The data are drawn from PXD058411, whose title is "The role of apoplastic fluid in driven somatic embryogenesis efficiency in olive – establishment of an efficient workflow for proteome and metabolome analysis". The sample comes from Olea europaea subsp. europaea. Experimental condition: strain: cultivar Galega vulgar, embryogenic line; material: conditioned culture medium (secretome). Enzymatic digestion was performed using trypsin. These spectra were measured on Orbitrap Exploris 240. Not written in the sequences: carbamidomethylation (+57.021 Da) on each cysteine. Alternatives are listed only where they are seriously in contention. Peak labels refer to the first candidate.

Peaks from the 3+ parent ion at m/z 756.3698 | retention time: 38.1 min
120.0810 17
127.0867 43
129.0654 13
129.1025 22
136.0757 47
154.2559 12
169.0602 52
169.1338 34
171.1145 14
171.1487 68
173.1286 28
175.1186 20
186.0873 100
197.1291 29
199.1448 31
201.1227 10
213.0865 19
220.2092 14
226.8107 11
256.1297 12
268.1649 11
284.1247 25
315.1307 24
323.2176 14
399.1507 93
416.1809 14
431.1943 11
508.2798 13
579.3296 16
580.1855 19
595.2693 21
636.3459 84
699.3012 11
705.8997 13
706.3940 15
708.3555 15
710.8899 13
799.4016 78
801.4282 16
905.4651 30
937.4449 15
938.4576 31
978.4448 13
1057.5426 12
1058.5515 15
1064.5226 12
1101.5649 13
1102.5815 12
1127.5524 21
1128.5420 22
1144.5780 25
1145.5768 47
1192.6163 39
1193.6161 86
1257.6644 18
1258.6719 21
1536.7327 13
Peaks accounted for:
y1 +R	175.1186
y4 +AYV	508.2798
y5 +A	579.3296
y6 +G	636.3459
y7 +Y	799.4016
y9 +SK[Carbamyl]	1057.5426
y10 +S	1144.5780
y11 +L	1257.6644
b2 +GQ	186.0873
b3 +E	315.1307
b4 +T	416.1809
b7 +PGE	699.3012
y10-NH3	1127.5524
b2-NH3	169.0602
b4-NH3	399.1507
internal-GA	129.0654
internal-PV-CO	169.1338
internal-LS-CO	173.1286
internal-PV	197.1291
internal-LS	201.1227
internal-DP	213.0865
internal-TPG	256.1297
internal-PGE	284.1247
internal-PGEDPV	595.2693
imm(Y)	136.0757
y9 13C	1058.5515
y11 13C	1258.6719
Possible sequences:
1. GQETPGEDPVLSSK[Carbamyl]YGAAYVR (90%)
Theoretical neutral mass: 2266.0866 Da | Error: +0.4 ppm | Share of listed intensity explained: 55% | Residues the ladder does not order: G1-Q2, P5-E7, D8-V10, S13-K14, A18-V20